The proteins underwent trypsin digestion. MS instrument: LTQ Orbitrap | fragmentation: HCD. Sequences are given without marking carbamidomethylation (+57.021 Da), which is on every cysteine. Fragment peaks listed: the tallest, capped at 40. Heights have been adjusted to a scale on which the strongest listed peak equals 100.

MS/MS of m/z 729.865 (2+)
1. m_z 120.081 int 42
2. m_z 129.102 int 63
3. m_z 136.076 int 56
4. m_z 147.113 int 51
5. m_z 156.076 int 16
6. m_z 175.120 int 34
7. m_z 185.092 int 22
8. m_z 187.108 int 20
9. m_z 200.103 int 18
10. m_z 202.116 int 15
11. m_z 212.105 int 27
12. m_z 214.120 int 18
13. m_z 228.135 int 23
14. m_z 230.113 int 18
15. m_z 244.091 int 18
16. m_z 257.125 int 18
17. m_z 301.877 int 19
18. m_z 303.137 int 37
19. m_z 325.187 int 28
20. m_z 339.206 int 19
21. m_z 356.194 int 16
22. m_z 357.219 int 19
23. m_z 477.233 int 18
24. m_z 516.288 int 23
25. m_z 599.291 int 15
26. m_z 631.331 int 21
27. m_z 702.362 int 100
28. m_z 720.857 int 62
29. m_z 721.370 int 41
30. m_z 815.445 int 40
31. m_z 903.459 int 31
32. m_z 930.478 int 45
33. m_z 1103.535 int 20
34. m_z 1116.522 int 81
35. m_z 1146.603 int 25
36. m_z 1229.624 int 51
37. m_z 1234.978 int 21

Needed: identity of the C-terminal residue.
It is arginine (R).

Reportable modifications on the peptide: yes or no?
Nope.

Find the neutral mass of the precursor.
1457.715 Da, i.e. (m/z − 1.00728) × 2.

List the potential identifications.
QTLGEDLADNGGLR
Match confidence: 99%
Competing matches: none in contention

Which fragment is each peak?
175.120 y_1, 202.116 a_2, 212.105 b_2-H2O, 228.135 GGL internal, 230.113 b_2, 325.187 b_3-H2O, 516.288 y_5, 631.331 y_6, 702.362 y_7, 720.857 p-H2O++, 815.445 y_8, 930.478 y_9, 1116.522 y_11, 1229.624 y_12

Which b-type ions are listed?
b2.

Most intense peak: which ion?
The peak at m/z 702.362 comes from y_7, that is, the last 7 residues (ADNGGLR), charge 1+.